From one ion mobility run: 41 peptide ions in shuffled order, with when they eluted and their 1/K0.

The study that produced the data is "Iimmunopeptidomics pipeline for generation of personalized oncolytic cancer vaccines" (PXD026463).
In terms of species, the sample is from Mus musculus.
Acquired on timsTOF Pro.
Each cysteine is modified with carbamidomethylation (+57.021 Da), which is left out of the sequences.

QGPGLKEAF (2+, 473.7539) RT 15.2 min; 1/K0 = 0.827
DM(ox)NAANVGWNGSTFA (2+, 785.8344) RT 23.7 min; 1/K0 = 1.040
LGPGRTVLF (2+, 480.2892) RT 20.8 min; 1/K0 = 0.840
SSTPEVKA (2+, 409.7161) RT 7.5 min; 1/K0 = 0.752
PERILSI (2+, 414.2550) RT 20.0 min; 1/K0 = 0.786
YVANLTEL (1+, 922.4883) RT 23.3 min; 1/K0 = 0.734
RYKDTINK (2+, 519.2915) RT 9.2 min; 1/K0 = 0.889
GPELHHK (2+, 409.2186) RT 9.8 min; 1/K0 = 0.786
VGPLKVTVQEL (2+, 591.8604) RT 21.4 min; 1/K0 = 0.925
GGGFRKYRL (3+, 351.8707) RT 9.5 min; 1/K0 = 0.700
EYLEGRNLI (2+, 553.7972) RT 19.4 min; 1/K0 = 0.910
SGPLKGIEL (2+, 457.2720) RT 19.9 min; 1/K0 = 0.819
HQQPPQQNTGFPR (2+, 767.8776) RT 10.2 min; 1/K0 = 1.039
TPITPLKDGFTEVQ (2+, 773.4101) RT 20.9 min; 1/K0 = 1.074
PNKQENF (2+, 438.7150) RT 8.7 min; 1/K0 = 0.793
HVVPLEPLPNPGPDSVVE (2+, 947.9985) RT 23.5 min; 1/K0 = 1.164
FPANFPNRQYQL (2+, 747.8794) RT 20.8 min; 1/K0 = 1.038
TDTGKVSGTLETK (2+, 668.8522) RT 10.1 min; 1/K0 = 0.999
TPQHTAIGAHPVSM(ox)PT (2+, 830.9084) RT 10.9 min; 1/K0 = 1.101
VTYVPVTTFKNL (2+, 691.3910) RT 23.3 min; 1/K0 = 1.001
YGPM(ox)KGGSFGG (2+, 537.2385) RT 11.2 min; 1/K0 = 0.869
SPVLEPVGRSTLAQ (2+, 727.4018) RT 17.7 min; 1/K0 = 1.026
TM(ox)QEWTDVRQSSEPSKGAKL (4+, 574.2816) RT 13.4 min; 1/K0 = 0.853
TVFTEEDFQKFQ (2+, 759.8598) RT 21.5 min; 1/K0 = 1.022
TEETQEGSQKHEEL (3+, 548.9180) RT 8.6 min; 1/K0 = 0.872
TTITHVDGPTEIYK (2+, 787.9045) RT 15.1 min; 1/K0 = 1.072
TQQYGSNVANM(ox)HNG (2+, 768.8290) RT 9.7 min; 1/K0 = 1.051
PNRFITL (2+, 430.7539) RT 19.7 min; 1/K0 = 0.805
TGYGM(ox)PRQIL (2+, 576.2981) RT 15.4 min; 1/K0 = 0.908
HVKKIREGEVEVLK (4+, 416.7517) RT 9.6 min; 1/K0 = 0.807
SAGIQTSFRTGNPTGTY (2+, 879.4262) RT 17.2 min; 1/K0 = 1.091
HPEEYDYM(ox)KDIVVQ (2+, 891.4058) RT 16.4 min; 1/K0 = 1.129
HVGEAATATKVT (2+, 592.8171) RT 9.1 min; 1/K0 = 0.931
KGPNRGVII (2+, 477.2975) RT 10.6 min; 1/K0 = 0.837
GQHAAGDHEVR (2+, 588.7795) RT 11.0 min; 1/K0 = 0.959
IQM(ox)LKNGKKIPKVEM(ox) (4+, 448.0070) RT 10.0 min; 1/K0 = 0.779
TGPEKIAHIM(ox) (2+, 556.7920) RT 11.1 min; 1/K0 = 0.942
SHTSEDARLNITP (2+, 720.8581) RT 13.5 min; 1/K0 = 1.010
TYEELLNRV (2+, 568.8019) RT 20.3 min; 1/K0 = 0.918
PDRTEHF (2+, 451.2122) RT 3.8 min; 1/K0 = 0.809
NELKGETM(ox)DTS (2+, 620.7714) RT 8.0 min; 1/K0 = 0.910